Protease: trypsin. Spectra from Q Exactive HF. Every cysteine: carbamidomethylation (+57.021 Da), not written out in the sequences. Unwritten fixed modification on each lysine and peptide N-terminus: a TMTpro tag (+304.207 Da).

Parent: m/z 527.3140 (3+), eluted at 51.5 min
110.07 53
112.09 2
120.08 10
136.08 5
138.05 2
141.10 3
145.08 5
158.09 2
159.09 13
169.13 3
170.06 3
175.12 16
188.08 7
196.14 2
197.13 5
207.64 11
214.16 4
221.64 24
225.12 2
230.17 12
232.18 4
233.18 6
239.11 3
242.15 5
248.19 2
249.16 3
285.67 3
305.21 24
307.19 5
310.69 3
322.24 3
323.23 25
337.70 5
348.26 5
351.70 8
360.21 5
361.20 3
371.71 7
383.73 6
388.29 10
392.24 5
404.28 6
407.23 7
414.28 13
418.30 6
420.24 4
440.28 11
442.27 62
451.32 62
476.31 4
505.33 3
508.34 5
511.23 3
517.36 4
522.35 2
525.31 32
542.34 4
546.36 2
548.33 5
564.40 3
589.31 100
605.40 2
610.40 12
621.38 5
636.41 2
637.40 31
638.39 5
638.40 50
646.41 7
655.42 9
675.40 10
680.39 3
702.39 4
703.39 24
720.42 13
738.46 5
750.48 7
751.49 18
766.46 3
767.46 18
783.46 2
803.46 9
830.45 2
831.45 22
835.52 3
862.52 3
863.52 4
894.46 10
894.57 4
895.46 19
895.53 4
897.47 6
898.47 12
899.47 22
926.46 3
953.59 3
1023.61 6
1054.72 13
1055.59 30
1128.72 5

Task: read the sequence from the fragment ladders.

For the precursor at m/z 527.3140 in charge state 3+, the neutral mass is 1578.920 Da.

y series (read from the C-terminus; start 19.018, water plus a proton):
y1 451.32: +432.30 = K(+304.21)
y2 637.40: +186.08 = W
y3 750.48: +113.08 = L/I
From the final y ion to the whole peptide (MH+): 829.45 = a gap (residues unknown)

b series read N-terminus first; origin at a proton (1.007):
b1 442.27: +441.26 = H with the terminal +304.21
b2 589.31: +147.04 = M(+15.99)
b3 702.39: +113.08 = L/I
b4 830.45: +128.06 = Q
Interval from the last b ion to the full peptide (MH+ less H2O): 731.47 = a gap (residues unknown)

The matched peptide reads HM(ox)LQIWK and has a calculated mass of 1578.920 Da. Note that the steps do not separate L from I.

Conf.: highly likely
Other contenders: HM(ox)LQLWK, less likely
Fragment assignments (top candidate):
m/z 110.07: H immonium
m/z 159.09: W immonium
m/z 221.64: b1++
m/z 305.21: whole tag
m/z 310.69: y2-NH3++
m/z 351.70: b3++
m/z 414.28: a1
m/z 442.27: b1
m/z 451.32: y1
m/z 525.31: b2-CH4SO
m/z 589.31: b2
m/z 637.40: y2
m/z 638.39: b3-CH4SO
m/z 702.39: b3
m/z 750.48: y3
m/z 766.46: b4-CH4SO
m/z 830.45: b4